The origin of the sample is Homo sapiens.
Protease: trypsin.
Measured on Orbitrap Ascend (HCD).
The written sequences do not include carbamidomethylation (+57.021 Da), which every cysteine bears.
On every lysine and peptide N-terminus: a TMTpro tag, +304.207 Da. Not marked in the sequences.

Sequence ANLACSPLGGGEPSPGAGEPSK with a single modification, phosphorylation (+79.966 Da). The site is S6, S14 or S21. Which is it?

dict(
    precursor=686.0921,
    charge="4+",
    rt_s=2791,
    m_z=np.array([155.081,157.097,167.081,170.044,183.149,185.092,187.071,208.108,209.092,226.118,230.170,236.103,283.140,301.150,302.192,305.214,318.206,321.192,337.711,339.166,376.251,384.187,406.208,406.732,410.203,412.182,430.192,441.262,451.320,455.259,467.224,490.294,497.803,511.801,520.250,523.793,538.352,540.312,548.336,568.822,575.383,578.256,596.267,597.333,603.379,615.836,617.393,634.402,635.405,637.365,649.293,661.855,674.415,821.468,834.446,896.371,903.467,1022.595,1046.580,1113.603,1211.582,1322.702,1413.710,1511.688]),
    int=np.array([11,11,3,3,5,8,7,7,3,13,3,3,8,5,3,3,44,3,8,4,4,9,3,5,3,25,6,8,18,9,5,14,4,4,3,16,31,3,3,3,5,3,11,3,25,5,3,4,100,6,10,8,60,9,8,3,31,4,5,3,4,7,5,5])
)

S6 fits y10++ at 615.836, b8 at 1211.582 and b12 at 1511.688; the alternative, S14, fails to. ion(s): y3++ at 318.206, y2 at 538.352 and y3 at 635.405 | fits: S6 | does not fit: S21. Site: S6. Peptide: ANLACS[Phospho]PLGGGEPSPGAGEPSK.

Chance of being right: 99%
Assignments:
155.081: int PG
157.097: int PS-CO
167.081: int PS-H2O
185.092: int PS
187.071: int GE
226.118: int PGA
283.140: int PGAG
305.214: intact tag
318.206: y3++
339.166: int PSPG
376.251: b1
410.203: int PSPGA
412.182: int PGAGE
451.320: y1
467.224: int PSPGAG
490.294: b2
523.793: y8++
538.352: y2
575.383: a3
603.379: b3
615.836: y10++
617.393: y3-H2O
635.405: y3
674.415: b4
821.468: y5
834.446: b5
903.467: b6-H3PO4
1046.580: y8
1113.603: b8-H3PO4
1211.582: b8
1413.710: b12-H3PO4
1511.688: b12